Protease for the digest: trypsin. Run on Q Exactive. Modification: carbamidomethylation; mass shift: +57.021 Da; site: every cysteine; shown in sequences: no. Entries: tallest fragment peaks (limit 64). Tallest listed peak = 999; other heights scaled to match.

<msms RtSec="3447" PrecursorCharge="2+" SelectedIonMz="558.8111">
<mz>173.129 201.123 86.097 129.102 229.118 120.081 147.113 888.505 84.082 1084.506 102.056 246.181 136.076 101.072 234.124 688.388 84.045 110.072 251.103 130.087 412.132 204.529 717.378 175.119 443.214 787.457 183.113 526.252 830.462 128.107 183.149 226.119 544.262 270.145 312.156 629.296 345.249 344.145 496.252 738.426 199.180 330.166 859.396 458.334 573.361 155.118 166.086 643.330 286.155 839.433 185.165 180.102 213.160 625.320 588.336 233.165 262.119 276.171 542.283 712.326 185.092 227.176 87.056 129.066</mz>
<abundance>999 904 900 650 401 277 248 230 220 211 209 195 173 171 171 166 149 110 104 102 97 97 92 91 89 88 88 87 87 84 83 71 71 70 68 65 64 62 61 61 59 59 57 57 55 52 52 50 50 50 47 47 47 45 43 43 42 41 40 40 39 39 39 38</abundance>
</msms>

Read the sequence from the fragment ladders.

The precursor has m/z 558.8111 and charge 2+, which gives a neutral mass of 1115.608 Da.

Stepping through the y ions from the C-terminus, beginning from water plus a proton (19.018):
y1 147.113: +128.095 = K
y2 246.181: +99.068 = V
y3 345.249: +99.068 = V
y4 458.334: +113.085 = L/I
y5 573.361: +115.027 = D
y6 688.388: +115.027 = D
y7 787.457: +99.069 = V
y8 888.505: +101.048 = T
End of the y ladder to MH+: 228.11 = a mass that would fit D + L/I, or E + V, or M + P

b series | from N-terminus | start H+ (1.007):
b2 229.118: +228.111 = a mass that would fit D + L/I, or E + V, or M + P
b3 330.166: +101.048 = T
b5 544.262: +214.096 = a mass that would fit D + V

Reading, N- to C-terminus: [228.111]TVDDLVVK (unresolved stretches are given as masses). L = Leu or Ile.

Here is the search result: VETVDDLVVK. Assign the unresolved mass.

VE accounts for the 228.111 gap (calc. 228.111).
Total: 1115.607 Da calculated, 1115.608 Da from the precursor.

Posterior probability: 99%
Fragment assignments: 201.123 = a2, 86.097 = imm. L/I, 129.102 = y1-18, 229.118 = b2, 147.113 = y1, 888.505 = y8, 84.082 = imm. K-17, 102.056 = imm. E, 246.181 = y2, 688.388 = y6, 84.045 = imm. E-18, 130.087 = y1-17, 443.214 = VDDL internal, 787.457 = y7, 526.252 = b5-18, 544.262 = b5, 312.156 = b3-18, 345.249 = y3, 344.145 = DDL internal, 330.166 = b3, 458.334 = y4, 573.361 = y5